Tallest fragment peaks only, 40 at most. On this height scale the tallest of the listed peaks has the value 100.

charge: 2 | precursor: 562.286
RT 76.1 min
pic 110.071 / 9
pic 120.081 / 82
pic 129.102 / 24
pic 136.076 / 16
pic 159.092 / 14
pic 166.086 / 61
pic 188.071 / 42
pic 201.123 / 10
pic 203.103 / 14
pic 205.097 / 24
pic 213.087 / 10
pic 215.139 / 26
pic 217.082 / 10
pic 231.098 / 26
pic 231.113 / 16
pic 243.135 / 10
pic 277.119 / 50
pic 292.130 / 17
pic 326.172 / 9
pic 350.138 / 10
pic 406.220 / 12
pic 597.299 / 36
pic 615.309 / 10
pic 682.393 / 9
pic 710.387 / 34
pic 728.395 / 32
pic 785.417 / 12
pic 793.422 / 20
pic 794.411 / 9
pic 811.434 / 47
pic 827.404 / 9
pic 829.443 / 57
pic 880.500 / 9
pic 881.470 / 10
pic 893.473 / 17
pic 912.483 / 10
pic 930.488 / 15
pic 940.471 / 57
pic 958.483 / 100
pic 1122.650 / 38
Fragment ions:
mz,ion
120.08,Imm-F
166.09,y1+
201.12,int TV
203.10,a2+
213.09,b2-H2O+
215.14,int LT
231.10,b2+
243.14,int EL
277.12,y2-H2O+
406.22,b7-H2O++
597.30,b5-H2O+
615.31,b5+
710.39,b6-H2O+
728.40,b6+
794.41,y6+
811.43,b7-H2O+
829.44,b7+
893.47,y7+
930.49,a8+
940.47,b8-H2O+
958.48,b8+
Proposed peptide: ETVRELTEF
Probability correct: 99%
Mods: none
Monoisotopic mass: 1122.5557 Da
Explained intensity: 70%
Backbone bonds with an ion: 6 of 8
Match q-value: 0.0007
From protein: Peroxisome proliferator-activated receptor delta (PPARD, Q03181)
Neutral mass: 1122.557 Da
Stretches of unproven order: E1-T2, R4-E5

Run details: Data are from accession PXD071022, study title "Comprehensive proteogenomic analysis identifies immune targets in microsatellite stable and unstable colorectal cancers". Organism of origin: Homo sapiens. Sample details: material: primary tumor tissue (large intestine); clinical group: colorectal adenocarcinoma; extract: HLA class I peptides (W6/32 immunoprecipitation). Data were acquired on peptides that had not been treated with a protease. Spectra from Orbitrap Ascend.